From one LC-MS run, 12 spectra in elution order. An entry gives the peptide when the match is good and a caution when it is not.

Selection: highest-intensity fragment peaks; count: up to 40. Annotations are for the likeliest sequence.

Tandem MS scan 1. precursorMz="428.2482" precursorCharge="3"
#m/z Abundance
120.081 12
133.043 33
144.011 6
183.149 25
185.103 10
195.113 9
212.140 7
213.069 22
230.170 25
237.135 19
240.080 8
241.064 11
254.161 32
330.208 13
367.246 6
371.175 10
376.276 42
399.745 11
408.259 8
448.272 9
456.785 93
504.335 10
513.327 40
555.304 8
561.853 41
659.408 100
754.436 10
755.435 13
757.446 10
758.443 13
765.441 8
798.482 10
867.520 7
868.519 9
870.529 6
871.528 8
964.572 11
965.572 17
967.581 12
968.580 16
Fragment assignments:
376.276 → y(1) +K[TMT6plex]
659.408 → y(3) +PW
330.208 → y(3)²⁺
408.259 → y(4)²⁺ +R
456.785 → y(5)²⁺ +P
513.327 → y(6)²⁺ +L
561.853 → y(7)²⁺ +P
371.175 → b(3) +C[Carbamidomethyl]PL
798.482 → y(4)-NH3
399.745 → y(4)-NH3²⁺
448.272 → y(5)-NH3²⁺
240.080 → b(2)-H2O
133.043 → a(1)
254.161 → internal PR
367.246 → internal LPR
230.170 → cleaved tag
Assignment: C[Carbamidomethyl]PLPRPWK[TMT6plex] (confidence 0.99)
Protein: Fructose-bisphosphate aldolase B (Aldob, Q91Y97); Precursor neutral mass: 1281.723 Da

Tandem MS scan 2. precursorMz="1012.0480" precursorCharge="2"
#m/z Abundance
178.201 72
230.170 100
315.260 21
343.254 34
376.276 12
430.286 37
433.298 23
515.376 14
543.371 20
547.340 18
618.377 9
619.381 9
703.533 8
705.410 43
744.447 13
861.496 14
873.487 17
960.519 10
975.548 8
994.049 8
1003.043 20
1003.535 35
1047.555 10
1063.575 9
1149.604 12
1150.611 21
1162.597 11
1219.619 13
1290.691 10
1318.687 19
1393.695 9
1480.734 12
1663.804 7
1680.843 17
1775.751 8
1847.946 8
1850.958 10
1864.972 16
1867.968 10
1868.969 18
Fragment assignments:
376.276 → y(1) +K[TMT6plex]
433.298 → y(2) +G
547.340 → y(3) +N
618.377 → y(4) +A
705.410 → y(5) +S
861.496 → y(7) +GV
975.548 → y(8) +N
1149.604 → y(10) +SS
343.254 → b(1) +[TMT6plex]-I
430.286 → b(2) +S
543.371 → b(3) +L
744.447 → b(5) +SN
873.487 → b(6) +E
960.519 → b(7) +S
1047.555 → b(8) +S
315.260 → a(1)
515.376 → a(3)
1003.043 → precursor-NH3²⁺
230.170 → cleaved tag
619.381 → y(4) isotope
1150.611 → y(10) isotope
Assignment: [TMT6plex]-ISLSNESSNGVSANGK[TMT6plex] as its M+1 isotope (confidence 0.95)
Protein: Glycogen phosphorylase, liver form (Pygl, Q9ET01); Precursor neutral mass: 2022.081 Da (M+1 peak)

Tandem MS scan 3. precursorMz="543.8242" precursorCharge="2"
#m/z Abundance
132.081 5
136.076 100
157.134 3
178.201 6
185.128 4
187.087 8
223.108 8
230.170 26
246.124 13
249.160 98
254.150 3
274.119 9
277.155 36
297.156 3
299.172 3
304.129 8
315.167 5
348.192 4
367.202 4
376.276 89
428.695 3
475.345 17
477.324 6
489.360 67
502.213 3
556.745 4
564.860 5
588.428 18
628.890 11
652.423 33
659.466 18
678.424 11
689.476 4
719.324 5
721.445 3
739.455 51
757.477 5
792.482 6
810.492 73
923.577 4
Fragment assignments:
376.276 → y(1) +K[TMT6plex]
489.360 → y(2) +L
652.423 → y(3) +Y
739.455 → y(4) +S
810.492 → y(5) +A
923.577 → y(6) +L
277.155 → b(2) +YL
348.192 → b(3) +A
721.445 → y(4)-H2O
792.482 → y(5)-H2O
249.160 → a(2)
157.134 → internal LA-CO
185.128 → internal LA
136.076 → imm Y
230.170 → cleaved tag
Assignment: YLASYLK[TMT6plex] (confidence 0.99)
Precursor neutral mass: 1085.634 Da

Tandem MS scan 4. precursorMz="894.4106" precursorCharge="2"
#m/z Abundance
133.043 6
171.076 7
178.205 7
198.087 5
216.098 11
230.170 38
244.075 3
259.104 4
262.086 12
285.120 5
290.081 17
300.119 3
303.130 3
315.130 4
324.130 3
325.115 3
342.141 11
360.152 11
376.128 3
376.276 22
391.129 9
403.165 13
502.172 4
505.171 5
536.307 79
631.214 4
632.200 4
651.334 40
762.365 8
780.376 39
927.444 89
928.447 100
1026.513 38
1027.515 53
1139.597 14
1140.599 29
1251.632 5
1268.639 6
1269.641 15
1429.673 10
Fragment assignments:
376.276 → y(1) +K[TMT6plex]
536.307 → y(2) +C[Carbamidomethyl]
651.334 → y(3) +D
780.376 → y(4) +E
927.444 → y(5) +F
1026.513 → y(6) +V
1139.597 → y(7) +L
1268.639 → y(8) +E
259.104 → b(3) +GSN
360.152 → b(4) +T
762.365 → y(4)-H2O
342.141 → b(4)-H2O
502.172 → b(5)-H2O
631.214 → b(6)-H2O
632.200 → b(6)-NH3
198.087 → internal NT-H2O
216.098 → internal NT
244.075 → internal TC[Carbamidomethyl]-H2O
262.086 → internal TC[Carbamidomethyl]
285.120 → internal SNT-H2O
290.081 → internal C[Carbamidomethyl]E
303.130 → internal SNT
376.128 → internal NTC[Carbamidomethyl]
391.129 → internal TC[Carbamidomethyl]E
403.165 → internal C[Carbamidomethyl]EL
505.171 → internal NTC[Carbamidomethyl]E
133.043 → imm C(cam)
230.170 → cleaved tag
928.447 → y(5) isotope
Assignment: GSNTC[Carbamidomethyl]ELVFEDC[Carbamidomethyl]K[TMT6plex] (confidence 0.99)
Protein: Isovaleryl-CoA dehydrogenase, mitochondrial (Ivd, Q9JHI5); Precursor neutral mass: 1786.807 Da

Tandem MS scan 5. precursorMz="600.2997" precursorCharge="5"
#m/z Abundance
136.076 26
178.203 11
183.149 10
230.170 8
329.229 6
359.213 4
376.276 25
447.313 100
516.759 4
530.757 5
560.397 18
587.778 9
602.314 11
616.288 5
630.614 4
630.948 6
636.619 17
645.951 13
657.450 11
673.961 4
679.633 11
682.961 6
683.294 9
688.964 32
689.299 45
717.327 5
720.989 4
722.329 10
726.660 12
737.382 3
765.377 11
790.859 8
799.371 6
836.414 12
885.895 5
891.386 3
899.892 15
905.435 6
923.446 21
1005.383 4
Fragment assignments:
376.276 → y(1) +K[TMT6plex]
447.313 → y(2) +A
560.397 → y(3) +I
657.450 → y(4) +P
329.229 → y(4)²⁺
359.213 → b(1) +[TMT6plex]-E
602.314 → b(3) +WG
765.377 → b(4) +Y
836.414 → b(5) +A
923.446 → b(6) +S
530.757 → b(7)²⁺ +H
587.778 → b(8)²⁺ +N
616.288 → b(9)²⁺ +G
722.329 → b(11)²⁺ +PD
790.859 → b(12)²⁺ +H
899.892 → b(13)²⁺ +W[Dioxidation]
645.951 → b(14)³⁺ +H
688.964 → b(15)³⁺ +E
726.660 → b(16)³⁺ +L
905.435 → b(6)-H2O
891.386 → b(13)-NH3²⁺
737.382 → a(4)
136.076 → imm Y
230.170 → cleaved tag
689.299 → b(15)³⁺ isotope
Assignment: [TMT6plex]-EWGYASHNGPDHW[Dioxidation]HELYPIAK[TMT6plex] (confidence 0.90)
Protein: Carbonic anhydrase 3 (Ca3, P16015); Precursor neutral mass: 2996.462 Da

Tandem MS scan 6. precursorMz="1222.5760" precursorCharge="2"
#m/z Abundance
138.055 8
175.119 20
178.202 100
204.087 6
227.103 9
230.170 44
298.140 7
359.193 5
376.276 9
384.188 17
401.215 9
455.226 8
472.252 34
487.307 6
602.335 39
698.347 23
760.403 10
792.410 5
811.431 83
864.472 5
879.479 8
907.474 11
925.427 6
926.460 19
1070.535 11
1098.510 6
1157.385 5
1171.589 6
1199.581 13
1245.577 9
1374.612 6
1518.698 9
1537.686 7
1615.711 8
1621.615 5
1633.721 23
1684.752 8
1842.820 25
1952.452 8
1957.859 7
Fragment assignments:
175.119 → y(1) +R
401.215 → y(3) +PE
472.252 → y(4) +A
698.347 → y(6) +PE
811.431 → y(7) +I
926.460 → y(8) +D
1098.510 → y(10) +GD
1245.577 → y(11) +F
1374.612 → y(12) +E
1537.686 → y(13) +Y
1684.752 → y(14) +F
1842.820 → y(16) +GT
1957.859 → y(17) +D
487.307 → b(2) +[TMT6plex]-KE
602.335 → b(3) +D
760.403 → b(5) +GT
907.474 → b(6) +F
1070.535 → b(7) +Y
1199.581 → b(8) +E
1518.698 → b(11) +FGD
1633.721 → b(12) +D
384.188 → y(3)-NH3
455.226 → y(4)-NH3
1615.711 → b(12)-H2O
879.479 → a(6)
1171.589 → a(8)
227.103 → internal PE
298.140 → internal PEA
230.170 → cleaved tag
Assignment: [TMT6plex]-KEDGTFYEFGDDIPEAPER (confidence 0.70); else K[TMT6plex]EDGTFYEFGDDIPEAPER (confidence 0.25)
Protein: Asparagine--tRNA ligase, cytoplasmic (Nars1, Q8BP47); Precursor neutral mass: 2443.137 Da

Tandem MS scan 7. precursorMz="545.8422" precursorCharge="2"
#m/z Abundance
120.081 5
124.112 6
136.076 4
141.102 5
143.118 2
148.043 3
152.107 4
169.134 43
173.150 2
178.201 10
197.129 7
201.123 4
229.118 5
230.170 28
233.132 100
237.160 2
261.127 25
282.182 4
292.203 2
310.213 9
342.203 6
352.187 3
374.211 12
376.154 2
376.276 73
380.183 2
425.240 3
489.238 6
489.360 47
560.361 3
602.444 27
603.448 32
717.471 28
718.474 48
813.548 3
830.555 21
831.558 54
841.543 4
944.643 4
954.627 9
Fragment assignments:
376.276 → y(1) +K[TMT6plex]
489.360 → y(2) +L
602.444 → y(3) +L
717.471 → y(4) +D
830.555 → y(5) +L
261.127 → b(2) +M[Oxidation]I
374.211 → b(3) +L
489.238 → b(4) +D
197.129 → b(2)-CH4SO
310.213 → b(3)-CH4SO
425.240 → b(4)-CH4SO
233.132 → a(2)
201.123 → internal LD-CO
229.118 → internal LD
342.203 → internal ILD
230.170 → cleaved tag
Assignment: M[Oxidation]ILDLLK[TMT6plex] (confidence 0.50); else M[Oxidation]LLDILK[TMT6plex] (confidence 0.50)
Precursor neutral mass: 1089.670 Da

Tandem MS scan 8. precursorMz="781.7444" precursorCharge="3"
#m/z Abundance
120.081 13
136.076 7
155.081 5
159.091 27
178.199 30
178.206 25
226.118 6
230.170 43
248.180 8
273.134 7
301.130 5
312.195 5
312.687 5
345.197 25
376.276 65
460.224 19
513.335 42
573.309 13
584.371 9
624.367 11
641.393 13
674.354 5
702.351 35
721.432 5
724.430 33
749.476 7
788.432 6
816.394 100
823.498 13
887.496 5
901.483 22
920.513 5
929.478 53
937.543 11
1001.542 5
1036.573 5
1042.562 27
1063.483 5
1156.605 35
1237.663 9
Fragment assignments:
376.276 → y(1) +K[TMT6plex]
513.335 → y(2) +H
641.393 → y(3) +Q
788.432 → y(4) +M[Oxidation]
887.496 → y(5) +V
1001.542 → y(6) +N
345.197 → b(1) +[TMT6plex]-N[Deamidated]
460.224 → b(2) +D
573.309 → b(3) +I
702.351 → b(4) +E
816.394 → b(5) +N
929.478 → b(6) +I
1042.562 → b(7) +L
1156.605 → b(8) +N
624.367 → y(3)-NH3
312.687 → y(3)-NH3²⁺
724.430 → y(4)-CH4SO
823.498 → y(5)-CH4SO
937.543 → y(6)-CH4SO
1237.663 → y(8)-CH4SO
674.354 → a(4)
901.483 → a(6)
273.134 → internal NW-CO
301.130 → internal NW
159.091 → imm W
230.170 → cleaved tag
Assignment: [TMT6plex]-N[Deamidated]DIENILNWNVM[Oxidation]QHK[TMT6plex] (confidence 0.99)
Protein: Cytoplasmic aconitate hydratase (Aco1, P28271); Precursor neutral mass: 2342.211 Da

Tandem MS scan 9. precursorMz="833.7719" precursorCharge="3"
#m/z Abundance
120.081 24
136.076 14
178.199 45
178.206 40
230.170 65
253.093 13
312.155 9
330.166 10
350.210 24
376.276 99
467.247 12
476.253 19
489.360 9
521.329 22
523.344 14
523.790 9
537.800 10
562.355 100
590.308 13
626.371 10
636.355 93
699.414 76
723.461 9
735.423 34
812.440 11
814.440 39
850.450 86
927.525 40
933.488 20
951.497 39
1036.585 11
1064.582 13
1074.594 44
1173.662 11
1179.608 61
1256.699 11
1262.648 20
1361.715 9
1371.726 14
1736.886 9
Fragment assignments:
376.276 → y(1) +K[TMT6plex]
562.355 → y(2) +W
699.414 → y(3) +H
350.210 → y(3)²⁺
814.440 → y(4) +D
927.525 → y(5) +L
1074.594 → y(6) +F
537.800 → y(6)²⁺
1173.662 → y(7) +V
521.329 → b(2) +K[TMT6plex]Y
636.355 → b(3) +D
735.423 → b(4) +V
850.450 → b(5) +D
951.497 → b(6) +T
476.253 → b(6)²⁺
1064.582 → b(7) +L
1179.608 → b(8) +D
590.308 → b(8)²⁺
1256.699 → y(8)-CH4SO
1371.726 → y(9)-CH4SO
933.488 → b(6)-H2O
467.247 → b(6)-H2O²⁺
523.790 → b(7)-H2O²⁺
1262.648 → b(9)-CH4SO
1361.715 → b(10)-CH4SO
1736.886 → b(13)-CH4SO
1036.585 → a(7)
812.440 → precursor-CH4SO³⁺
253.093 → internal DH
312.155 → internal DTL-H2O
330.166 → internal DTL
120.081 → imm F
136.076 → imm Y
230.170 → cleaved tag
Assignment: K[TMT6plex]YDVDTLDM[Oxidation]VFLDHWK[TMT6plex] (confidence 0.90); else [TMT6plex]-KYDVDTLDM[Oxidation]VFLDHWK[TMT6plex] (confidence 0.10)
Protein: Catechol O-methyltransferase (Comt, O88587); Precursor neutral mass: 2498.294 Da

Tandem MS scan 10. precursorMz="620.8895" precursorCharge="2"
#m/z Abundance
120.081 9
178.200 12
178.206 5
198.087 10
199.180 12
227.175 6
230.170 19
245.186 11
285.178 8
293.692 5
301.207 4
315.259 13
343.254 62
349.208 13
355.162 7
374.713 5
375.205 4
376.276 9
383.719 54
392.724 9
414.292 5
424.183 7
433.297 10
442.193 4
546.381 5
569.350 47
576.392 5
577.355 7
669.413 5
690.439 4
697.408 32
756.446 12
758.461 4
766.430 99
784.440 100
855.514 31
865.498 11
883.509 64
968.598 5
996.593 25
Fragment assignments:
245.186 → y(2) +LL
343.254 → b(1) +[TMT6plex]-I
569.350 → b(3) +PE
697.408 → b(4) +Q
784.440 → b(5) +S
883.509 → b(6) +V
996.593 → b(7) +L
227.175 → y(2)-H2O
766.430 → b(5)-H2O
865.498 → b(6)-H2O
315.259 → a(1)
669.413 → a(4)
756.446 → a(5)
855.514 → a(6)
968.598 → a(7)
355.162 → internal PEQ
442.193 → internal PEQS
230.170 → cleaved tag
Assignment: [TMT6plex]-IPEQSVLLL (confidence 0.99)
Protein: Aspartate aminotransferase, mitochondrial (Got2, P05202); Precursor neutral mass: 1239.764 Da

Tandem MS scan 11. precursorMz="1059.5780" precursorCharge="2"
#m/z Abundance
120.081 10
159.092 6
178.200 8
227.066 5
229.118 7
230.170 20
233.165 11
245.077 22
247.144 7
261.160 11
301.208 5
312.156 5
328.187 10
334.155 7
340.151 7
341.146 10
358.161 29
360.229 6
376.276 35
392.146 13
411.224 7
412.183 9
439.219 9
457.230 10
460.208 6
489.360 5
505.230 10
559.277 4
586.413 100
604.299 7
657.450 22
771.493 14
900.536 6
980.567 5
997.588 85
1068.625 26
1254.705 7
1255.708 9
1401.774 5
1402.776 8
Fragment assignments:
376.276 → y(1) +K[TMT6plex]
489.360 → y(2) +L
586.413 → y(3) +P
657.450 → y(4) +A
771.493 → y(5) +N
900.536 → y(6) +E
997.588 → y(7) +P
1068.625 → y(8) +A
1254.705 → y(9) +W
1401.774 → y(10) +F
245.077 → b(2) +ED
358.161 → b(3) +L
457.230 → b(4) +V
604.299 → b(5) +F
980.567 → y(7)-NH3
227.066 → b(2)-H2O
340.151 → b(3)-H2O
439.219 → b(4)-H2O
229.118 → internal DL
233.165 → internal FI-CO
247.144 → internal VF
261.160 → internal FI
328.187 → internal DLV
334.155 → internal FW
341.146 → internal PEN
360.229 → internal LVF
412.183 → internal APEN
120.081 → imm F
159.092 → imm W
230.170 → cleaved tag
1255.708 → y(9) isotope
1402.776 → y(10) isotope
Assignment: EDLVFIFWAPENAPLK[TMT6plex] (confidence 0.99)
Protein: Cofilin-1 (Cfl1, P18760); Precursor neutral mass: 2117.141 Da

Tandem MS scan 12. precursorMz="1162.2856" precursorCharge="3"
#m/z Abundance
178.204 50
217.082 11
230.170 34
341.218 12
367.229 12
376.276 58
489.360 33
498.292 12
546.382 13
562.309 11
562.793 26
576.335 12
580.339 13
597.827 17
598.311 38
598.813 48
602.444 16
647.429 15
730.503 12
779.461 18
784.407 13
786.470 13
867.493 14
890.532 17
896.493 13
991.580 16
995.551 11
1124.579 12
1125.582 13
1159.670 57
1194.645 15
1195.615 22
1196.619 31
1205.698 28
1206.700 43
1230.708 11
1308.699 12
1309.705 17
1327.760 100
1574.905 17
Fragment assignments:
376.276 → y(1) +K[TMT6plex]
489.360 → y(2) +L
602.444 → y(3) +I
730.503 → y(4) +Q
890.532 → y(5) +C[Carbamidomethyl]
991.580 → y(6) +T
1159.670 → y(8) +PA
580.339 → y(8)²⁺
1230.708 → y(9) +A
1327.760 → y(10) +P
498.292 → b(5)
867.493 → b(8) +LQQ
217.082 → internal SE
341.218 → internal VLQ
230.170 → cleaved tag
Assignment: ELVGVLQQLGFDISEEEVTAPAPATC[Carbamidomethyl]QILK[TMT6plex] (confidence 0.90)
Protein: Phospholysine phosphohistidine inorganic pyrophosphate phosphatase (Lhpp, Q9D7I5); Precursor neutral mass: 3483.835 Da

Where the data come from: The sample analysed here came from Mus musculus. Recorded for this sample: run type: fraction series; material: liver; genotype: Hlcs floxed; time: 24 h fasted; tmt mix: eGFP-injected control and iCre-injected Hlcs liver knockout; fraction: 5. Protease used: trypsin. How were the spectra acquired? On Orbitrap Fusion Lumos, using HCD.